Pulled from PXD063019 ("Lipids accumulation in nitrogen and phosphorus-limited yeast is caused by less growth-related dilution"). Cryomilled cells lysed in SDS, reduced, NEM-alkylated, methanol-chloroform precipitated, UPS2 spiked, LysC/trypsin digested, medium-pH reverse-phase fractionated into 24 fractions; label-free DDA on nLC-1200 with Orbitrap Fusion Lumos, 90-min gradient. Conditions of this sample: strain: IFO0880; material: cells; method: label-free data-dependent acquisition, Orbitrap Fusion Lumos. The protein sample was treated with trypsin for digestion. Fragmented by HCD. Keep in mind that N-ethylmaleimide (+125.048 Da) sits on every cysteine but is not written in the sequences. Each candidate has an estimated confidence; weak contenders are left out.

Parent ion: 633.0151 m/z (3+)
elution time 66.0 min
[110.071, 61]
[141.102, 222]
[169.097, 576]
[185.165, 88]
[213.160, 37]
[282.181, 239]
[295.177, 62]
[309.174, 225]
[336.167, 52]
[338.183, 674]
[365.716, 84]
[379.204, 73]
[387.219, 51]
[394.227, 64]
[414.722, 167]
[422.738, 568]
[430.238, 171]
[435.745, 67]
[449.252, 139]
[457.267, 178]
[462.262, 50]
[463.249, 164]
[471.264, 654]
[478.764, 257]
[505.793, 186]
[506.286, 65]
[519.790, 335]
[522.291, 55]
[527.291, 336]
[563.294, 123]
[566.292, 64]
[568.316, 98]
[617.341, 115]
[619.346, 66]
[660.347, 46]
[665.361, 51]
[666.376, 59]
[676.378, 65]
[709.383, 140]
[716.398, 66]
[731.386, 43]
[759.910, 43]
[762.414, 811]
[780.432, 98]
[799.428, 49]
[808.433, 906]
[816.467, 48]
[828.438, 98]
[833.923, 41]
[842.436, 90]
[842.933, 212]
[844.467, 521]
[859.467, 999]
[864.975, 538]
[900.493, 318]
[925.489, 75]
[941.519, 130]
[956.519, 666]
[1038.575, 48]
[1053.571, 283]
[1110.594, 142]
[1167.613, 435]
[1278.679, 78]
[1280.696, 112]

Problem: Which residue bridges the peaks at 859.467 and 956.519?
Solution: gap=97.052; residue=proline (P); residue mass=97.053

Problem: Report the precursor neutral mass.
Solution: Subtract 1.00728 from the m/z and multiply the result by 3: 1896.023 Da.

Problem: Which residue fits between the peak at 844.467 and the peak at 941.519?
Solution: Taking the difference yields 97.052, in agreement with proline (P), residue mass 97.053.

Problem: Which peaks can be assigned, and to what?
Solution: 338.183 y2 +YR, 566.292 y4 +LD, 665.361 y5 +V, 762.414 y6 +P, 859.467 y7 +P, 430.238 y7^2, 956.519 y8 +P, 478.764 y8^2, 1053.571 y9 +P, 527.291 y9^2, 1110.594 y10 +G, 1167.613 y11 +G, 1280.696 y12 +L, 709.383 y13^2 +H, 759.910 y14^2 +T, 808.433 y15^2 +P, 864.975 y16^2 +L, 900.493 y17^2 +A, 169.097 b2 +PA, 282.181 b3 +L, 617.341 b6 +PTH, 309.174 b6^2, 365.716 b7^2 +L, 394.227 b8^2 +G, 844.467 b9 +G, 422.738 b9^2, 941.519 b10 +P, 471.264 b10^2, 1038.575 b11 +P, 519.790 b11^2, 568.316 b12^2 +P, 666.376 b14^2 +PV, 780.432 b16^2 +LD, 842.436 y7-NH3, 799.428 y15-H2O^2, 462.262 b10-H2O^2, 141.102 a2, 816.467 a9, 185.165 int VL-CO, 213.160 int VL, 336.167 int PTH, 449.252 int LPTH, 522.291 int PPVLD, 563.294 int PTHLGG, 619.346 int PPPVLD, 110.071 imm. H

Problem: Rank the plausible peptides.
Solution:
- PALPTHLGGPPPPVLDYR - confident

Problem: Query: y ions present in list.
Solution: y2, y4, y5, y6, y7, y8, y9, y10, y11, y12, y13, y14, y15, y16 and y17.